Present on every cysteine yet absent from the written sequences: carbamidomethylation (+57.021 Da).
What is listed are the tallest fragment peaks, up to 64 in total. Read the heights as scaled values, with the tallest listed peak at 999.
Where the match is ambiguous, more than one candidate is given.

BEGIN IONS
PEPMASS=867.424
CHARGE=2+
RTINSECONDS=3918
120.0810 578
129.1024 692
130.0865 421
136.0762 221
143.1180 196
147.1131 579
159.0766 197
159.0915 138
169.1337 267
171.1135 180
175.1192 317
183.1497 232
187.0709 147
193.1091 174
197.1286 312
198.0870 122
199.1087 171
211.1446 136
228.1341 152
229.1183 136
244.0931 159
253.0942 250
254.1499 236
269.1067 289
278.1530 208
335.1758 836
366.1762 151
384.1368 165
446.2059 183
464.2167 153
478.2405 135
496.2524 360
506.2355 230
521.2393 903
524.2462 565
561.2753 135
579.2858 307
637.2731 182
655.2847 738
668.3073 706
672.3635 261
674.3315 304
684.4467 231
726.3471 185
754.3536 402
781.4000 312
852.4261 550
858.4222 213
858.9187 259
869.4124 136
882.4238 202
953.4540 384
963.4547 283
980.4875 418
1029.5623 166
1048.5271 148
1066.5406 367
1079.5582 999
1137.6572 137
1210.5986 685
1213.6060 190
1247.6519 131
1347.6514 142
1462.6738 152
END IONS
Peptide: GTLDHMVQALFGEGMK (99%)
Modified residues: none
Formula: C75H120N20O23S2
Explained intensity: 78%
Backbone bonds with an ion: 14 of 15
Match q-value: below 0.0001
Stretches of unproven order: G1-T2
Peak identities:
- y10, 1079.5582
- y5, 521.2393
- y3, 335.1758
- b6, 655.2847
- y6, 668.3073
- y1-H2O, 129.1024
- y11, 1210.5986
- y1, 147.1131
- F immonium, 120.0810
- b5, 524.2462
- y8, 852.4261
- y1-NH3, 130.0865
- y9, 980.4875
- b7, 754.3536
- b9, 953.4540
- b10, 1066.5406
- a5, 496.2524
- y7, 781.4000
- y12++, 674.3315
- int. HM, 269.1067
- y9-NH3, 963.4547
- prec-NH3++, 858.9187
- int. DH, 253.0942
- b3-H2O, 254.1499
- b5-H2O, 506.2355
- prec-H2O++, 858.4222
- y2, 278.1530
- b8, 882.4238
- b2, 159.0766
- b11, 1213.6060
- y4-H2O, 446.2059
- b6-H2O, 637.2731
- int. DHM, 384.1368
- int. GEG, 244.0931
- y4, 464.2167
- int. VQ, 228.1341
- y13, 1462.6738
- int. LDH, 366.1762
- b10-H2O, 1048.5271
- int. GE, 187.0709
- y12, 1347.6514
- int. LD, 229.1183

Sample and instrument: This one is from Streptomyces peucetius subsp. caesius. The proteins underwent trypsin digestion. For these measurements the instrument was Q Exactive HF and fragmentation was done by HCD.